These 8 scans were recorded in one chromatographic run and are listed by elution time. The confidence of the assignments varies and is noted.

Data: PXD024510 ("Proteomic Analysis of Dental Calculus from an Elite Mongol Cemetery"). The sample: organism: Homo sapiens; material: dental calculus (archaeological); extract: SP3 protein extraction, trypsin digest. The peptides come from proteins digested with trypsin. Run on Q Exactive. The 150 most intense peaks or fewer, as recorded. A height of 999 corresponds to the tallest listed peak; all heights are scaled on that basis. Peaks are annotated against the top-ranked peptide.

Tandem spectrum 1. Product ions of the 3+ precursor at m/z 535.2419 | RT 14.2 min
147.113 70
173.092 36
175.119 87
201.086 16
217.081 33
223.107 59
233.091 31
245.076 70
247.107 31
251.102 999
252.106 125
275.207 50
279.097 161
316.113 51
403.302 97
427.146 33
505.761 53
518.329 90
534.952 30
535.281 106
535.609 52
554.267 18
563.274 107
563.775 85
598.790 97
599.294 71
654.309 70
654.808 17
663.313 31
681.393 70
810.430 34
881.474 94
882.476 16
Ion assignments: y1 (147.113); int(EA-CO) (173.092); int(EA) (201.086); int(N[+0.9840]E-CO) (217.081); int(N[+0.9840]E) (245.076); a2 (251.102); a2 13C (252.106); y2 (275.207); b2 (279.097); int(EAN[+0.9840]) (316.113); y3 (403.302); y8^2+ (505.761); y4 (518.329); y9-H2O^2+ (554.267); y9^2+ (563.274); y9^2+ 13C (563.775); y10^2+ (598.790); y10^2+ 13C (599.294); y11-H2O^2+ (654.309); y11-H2O^2+ 13C (654.808); y11^2+ (663.313); y5 (681.393); y6 (810.430); y7 (881.474); y7 13C (882.476)
Top candidate: DYEAN[+0.9840]EAEYDKKK (99%)
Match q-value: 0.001; Precursor neutral mass: 1602.704 Da

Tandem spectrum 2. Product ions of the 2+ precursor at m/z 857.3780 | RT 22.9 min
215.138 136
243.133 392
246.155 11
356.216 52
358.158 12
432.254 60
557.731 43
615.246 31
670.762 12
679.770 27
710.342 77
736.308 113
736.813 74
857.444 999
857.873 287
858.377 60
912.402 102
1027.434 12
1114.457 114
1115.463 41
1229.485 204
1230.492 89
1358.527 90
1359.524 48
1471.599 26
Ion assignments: a2 (215.138); b2 (243.133); b3 (356.216); int(IEN[+0.9840]) (358.158); y3 (432.254); y9^2+ (557.731); y10^2+ (615.246); y11-H2O^2+ (670.762); y11^2+ (679.770); y5 (710.342); y12^2+ (736.308); y12^2+ 13C (736.813); y7 (912.402); y8 (1027.434); y9 (1114.457); y9 13C (1115.463); y10 (1229.485); y10 13C (1230.492); y11 (1358.527); y11 13C (1359.524); y12 (1471.599)
Top candidate: LEIEN[+0.9840]SDSDYDREK (99%)
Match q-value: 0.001; Precursor neutral mass: 1712.741 Da

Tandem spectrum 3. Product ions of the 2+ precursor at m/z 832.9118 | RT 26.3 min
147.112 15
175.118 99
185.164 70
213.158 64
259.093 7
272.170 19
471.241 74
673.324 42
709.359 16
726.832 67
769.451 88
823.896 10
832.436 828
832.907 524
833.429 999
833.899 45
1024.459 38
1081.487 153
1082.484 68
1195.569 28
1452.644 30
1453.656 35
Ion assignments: y1 (147.112); a2 (185.164); b2 (213.158); int(EE) (259.093); b4 (471.241); y6 (709.359); y13^2+ (726.832); parent-H2O^2+ (823.896); parent^2+ (832.907); y9 (1024.459); y10 (1081.487); y10 13C (1082.484); y13 (1452.644); y13 13C (1453.656)
Top candidate: IVEELGGEQ[+0.9840]GADRYK (85%) or another sequence or form (15%)
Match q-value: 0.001; Precursor neutral mass: 1663.809 Da

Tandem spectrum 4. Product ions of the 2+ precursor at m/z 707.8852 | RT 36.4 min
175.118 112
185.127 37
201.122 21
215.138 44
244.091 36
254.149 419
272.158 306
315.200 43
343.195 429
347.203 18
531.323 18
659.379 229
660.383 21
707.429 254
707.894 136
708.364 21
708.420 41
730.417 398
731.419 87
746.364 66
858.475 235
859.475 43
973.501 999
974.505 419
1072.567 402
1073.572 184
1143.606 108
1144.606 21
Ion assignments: y1 (175.118); int(LA) (185.127); int(SL) (201.122); int(LT) (215.138); int(N[+0.9840]Q) (244.091); b3-H2O (254.149); b3 (272.158); a4 (315.200); b4 (343.195); y3 (347.203); y5 (531.323); y7 (659.379); y7 13C (660.383); y8 (730.417); y8 13C (731.419); y9 (858.475); y9 13C (859.475); y10 (973.501); y10 13C (974.505); y11 (1072.567); y11 13C (1073.572); y12 (1143.606); y12 13C (1144.606)
Top candidate: ASLAVN[+0.9840]QAGAALTAR (98%)
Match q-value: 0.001; Precursor neutral mass: 1413.756 Da

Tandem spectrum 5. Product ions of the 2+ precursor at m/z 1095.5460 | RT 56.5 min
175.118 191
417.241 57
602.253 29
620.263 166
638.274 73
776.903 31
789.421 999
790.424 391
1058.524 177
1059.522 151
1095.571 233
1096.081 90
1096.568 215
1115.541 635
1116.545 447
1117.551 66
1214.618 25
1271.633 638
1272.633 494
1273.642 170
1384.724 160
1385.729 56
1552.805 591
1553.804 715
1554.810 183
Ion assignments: y1 (175.118); y3 (417.241); b7-H2O (620.263); b7 (638.274); y16^2+ (776.903); y7 (789.421); y7 13C (790.424); y10 (1058.524); y10 13C (1059.522); y11 (1115.541); y11 13C (1116.545); y11 13C2 (1117.551); y12 (1214.618); y13 (1271.633); y13 13C (1272.633); y13 13C2 (1273.642); y14 (1384.724); y14 13C (1385.729); y16 (1552.805); y16 13C (1553.804); y16 13C2 (1554.810)
Top candidate: AAYSSGTPAIGVGPGN[+0.9840]GPAFIER (90%)
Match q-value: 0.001; Precursor neutral mass: 2189.077 Da

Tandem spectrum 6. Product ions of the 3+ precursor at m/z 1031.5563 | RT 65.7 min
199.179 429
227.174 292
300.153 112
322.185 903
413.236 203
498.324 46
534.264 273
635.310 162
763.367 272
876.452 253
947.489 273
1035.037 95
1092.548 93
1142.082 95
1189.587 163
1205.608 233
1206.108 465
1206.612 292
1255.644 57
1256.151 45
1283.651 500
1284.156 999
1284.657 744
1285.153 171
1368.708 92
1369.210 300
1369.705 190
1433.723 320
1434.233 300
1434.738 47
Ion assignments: a2 (199.179); b2 (227.174); int(LEG) (300.153); y2 (322.185); b4 (413.236); y4 (534.264); y5 (635.310); y6 (763.367); y7 (876.452); y8 (947.489); y10 (1189.587); y20^2+ (1205.608); y20^2+ 13C (1206.108); y20^2+ 13C2 (1206.612); y22^2+ (1283.651); y22^2+ 13C (1284.156); y22^2+ 13C2 (1284.657); y22^2+ 13C3 (1285.153); y24^2+ (1368.708); y24^2+ 13C (1369.210); y24^2+ 13C2 (1369.705)
Top candidate: ILEGLGVQVDRPTPLQWNQAIQTPDFR picked at isotope +1 (65%) or ILEGLGVQVDRPTPLQ[+0.9840]WNQAIQTPDFR (20%) or another sequence or form (15%)
The extra dalton could be deamidation or an isotope peak.
Precursor neutral mass: 3091.647 Da (M+1 peak)

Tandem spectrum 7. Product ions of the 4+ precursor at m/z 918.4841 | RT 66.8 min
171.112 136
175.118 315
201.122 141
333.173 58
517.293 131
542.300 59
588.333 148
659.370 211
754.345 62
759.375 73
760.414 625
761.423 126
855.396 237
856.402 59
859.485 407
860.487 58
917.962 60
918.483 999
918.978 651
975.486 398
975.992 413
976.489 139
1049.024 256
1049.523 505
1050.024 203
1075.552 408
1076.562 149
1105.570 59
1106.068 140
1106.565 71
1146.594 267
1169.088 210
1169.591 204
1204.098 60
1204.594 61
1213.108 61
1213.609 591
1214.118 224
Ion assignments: int(VA) (171.112); y2-NH3 (201.122); y3 (333.173); y5 (517.293); b5 (542.300); y6 (588.333); y7 (659.370); y8 (760.414); y8 13C (761.423); y9 (859.485); y9 13C (860.487); b18^2+ (975.486); b18^2+ 13C (975.992); b18^2+ 13C2 (976.489); b19^2+ (1049.024); b19^2+ 13C (1049.523); b19^2+ 13C2 (1050.024); y11 (1075.552); y11 13C (1076.562); b20^2+ (1105.570); b20^2+ 13C (1106.068); b20^2+ 13C2 (1106.565); y12 (1146.594); b22-NH3^2+ (1169.088); b22-NH3^2+ 13C (1169.591); b23-H2O^2+ (1204.098); b23-H2O^2+ 13C (1204.594); b23^2+ (1213.108); b23^2+ 13C (1213.609); b23^2+ 13C2 (1214.118)
Top candidate: RATNVPLVAEQYENAHGVFIGSAVASEVTAAALDAK picked at isotope +1 (90%)
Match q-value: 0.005; Precursor neutral mass: 3669.907 Da (M+1 peak)

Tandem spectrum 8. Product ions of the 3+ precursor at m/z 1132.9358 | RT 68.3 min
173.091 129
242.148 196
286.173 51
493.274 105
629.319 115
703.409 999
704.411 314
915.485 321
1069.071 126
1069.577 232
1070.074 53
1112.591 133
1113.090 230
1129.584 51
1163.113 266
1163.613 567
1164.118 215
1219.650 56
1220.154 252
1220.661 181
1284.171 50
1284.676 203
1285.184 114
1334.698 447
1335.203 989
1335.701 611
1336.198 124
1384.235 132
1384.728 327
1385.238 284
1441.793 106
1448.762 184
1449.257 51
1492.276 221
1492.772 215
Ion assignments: b2 (173.091); int(LQ) (242.148); b3 (286.173); y5 (493.274); b7 (629.319); y7 (703.409); y7 13C (704.411); y9 (915.485); y21^2+ (1069.071); y21^2+ 13C (1069.577); y21^2+ 13C2 (1070.074); y22^2+ (1112.591); y22^2+ 13C (1113.090); y11 (1129.584); y23^2+ (1163.113); y23^2+ 13C (1163.613); y23^2+ 13C2 (1164.118); y24^2+ (1219.650); y24^2+ 13C (1220.154); y24^2+ 13C2 (1220.661); y25^2+ (1284.171); y25^2+ 13C (1284.676); y25^2+ 13C2 (1285.184); y26^2+ (1334.698); y26^2+ 13C (1335.203); y26^2+ 13C2 (1335.701); y26^2+ 13C3 (1336.198); y27^2+ (1384.235); y27^2+ 13C (1384.728); y27^2+ 13C2 (1385.238); y14 (1441.793)
Top candidate: TALQSGAVTEITSPLEGEAVALKDVPDPIFAGAK picked at isotope +1 (90%)
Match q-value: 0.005; Precursor neutral mass: 3395.786 Da (M+1 peak)